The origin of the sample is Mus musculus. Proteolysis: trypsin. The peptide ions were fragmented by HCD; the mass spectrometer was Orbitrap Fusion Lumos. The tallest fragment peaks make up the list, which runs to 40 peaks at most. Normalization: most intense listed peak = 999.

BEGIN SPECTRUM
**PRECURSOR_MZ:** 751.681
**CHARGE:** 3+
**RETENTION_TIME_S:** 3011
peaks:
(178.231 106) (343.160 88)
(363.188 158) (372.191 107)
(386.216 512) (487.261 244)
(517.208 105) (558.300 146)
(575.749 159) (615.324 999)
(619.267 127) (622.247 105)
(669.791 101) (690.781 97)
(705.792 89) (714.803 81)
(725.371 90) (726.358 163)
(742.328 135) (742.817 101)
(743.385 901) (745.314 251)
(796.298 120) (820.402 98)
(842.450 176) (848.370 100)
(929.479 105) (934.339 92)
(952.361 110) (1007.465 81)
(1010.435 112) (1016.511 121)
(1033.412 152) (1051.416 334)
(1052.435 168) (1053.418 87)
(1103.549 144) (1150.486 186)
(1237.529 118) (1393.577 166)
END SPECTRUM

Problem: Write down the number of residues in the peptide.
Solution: Residues: 23.

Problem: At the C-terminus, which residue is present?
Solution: Arginine, written R.

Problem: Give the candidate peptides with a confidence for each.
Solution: GQGPC[+57.0215]YDSSVVSSSVQGATPGGR
Match probability: 99%

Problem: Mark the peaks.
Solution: 386.22 y4, 487.26 y5, 558.30 y6, 615.32 y7, 743.39 y8, 372.19 y8++, 842.45 y9, 929.48 y10, 1016.51 y11, 1103.55 y12, 952.36 b9, 1051.42 b10, 1150.49 b11, 1237.53 b12, 725.37 y8-H2O, 726.36 y8-NH3, 363.19 y8-H2O++, 934.34 b9-H2O, 1033.41 b10-H2O, 1393.58 b14-H2O

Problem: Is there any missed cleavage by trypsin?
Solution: None.

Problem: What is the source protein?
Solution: Envelope polyprotein (env, A0A345IT93), residues 68 to 90.

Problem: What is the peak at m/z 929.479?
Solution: That peak, m/z 929.479, is y10: the last 10 residues (SVQGATPGGR), charge 1+.